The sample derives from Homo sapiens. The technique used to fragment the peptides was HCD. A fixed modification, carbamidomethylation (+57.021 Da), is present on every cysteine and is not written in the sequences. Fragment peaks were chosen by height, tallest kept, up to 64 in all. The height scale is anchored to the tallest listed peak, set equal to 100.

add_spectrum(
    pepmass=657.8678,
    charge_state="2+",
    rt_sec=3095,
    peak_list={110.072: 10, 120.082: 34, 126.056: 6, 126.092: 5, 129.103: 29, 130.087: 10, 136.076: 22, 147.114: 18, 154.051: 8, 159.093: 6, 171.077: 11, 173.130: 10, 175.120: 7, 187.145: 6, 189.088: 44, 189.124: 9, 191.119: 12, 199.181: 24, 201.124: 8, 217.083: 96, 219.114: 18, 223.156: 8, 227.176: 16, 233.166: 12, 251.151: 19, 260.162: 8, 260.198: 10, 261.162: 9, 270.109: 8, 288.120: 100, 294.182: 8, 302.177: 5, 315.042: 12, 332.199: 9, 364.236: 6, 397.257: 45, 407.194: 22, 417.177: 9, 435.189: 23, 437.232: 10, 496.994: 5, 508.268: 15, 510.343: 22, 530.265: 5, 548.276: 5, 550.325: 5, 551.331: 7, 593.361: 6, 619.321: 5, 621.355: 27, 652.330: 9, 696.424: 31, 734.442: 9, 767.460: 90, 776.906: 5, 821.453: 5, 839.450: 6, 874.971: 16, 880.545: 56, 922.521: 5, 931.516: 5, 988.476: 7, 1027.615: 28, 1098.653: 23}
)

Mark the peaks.
110.072	immonium H
120.082	immonium F
129.103	y1-H2O
130.087	y1-NH3
147.114	y1
159.093	immonium W
189.088	a2
191.119	internal AF-CO
217.083	b2
219.114	internal AF
223.156	internal IH-CO
233.166	internal FI-CO
251.151	internal IH
260.198	y2
261.162	internal FI
270.109	b3-H2O
288.120	b3
332.199	internal AFI
364.236	internal IHI
397.257	y3
407.194	a4
417.177	b4-H2O
435.189	b4
437.232	internal WIH
508.268	internal AWIH
510.343	y4
530.265	b5-H2O
548.276	b5
696.424	y5
767.460	y6
880.545	y7
1027.615	y8
1098.653	y9

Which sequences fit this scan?
SEAFIAWIHIK
Chance of being right: 99%

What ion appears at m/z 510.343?
The ion y4 gives the peak at m/z 510.343; it corresponds to the last 4 residues (IHIK), charge 1+.

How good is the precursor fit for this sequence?
A theoretical m/z of 657.8639 puts the error at +6.0 ppm.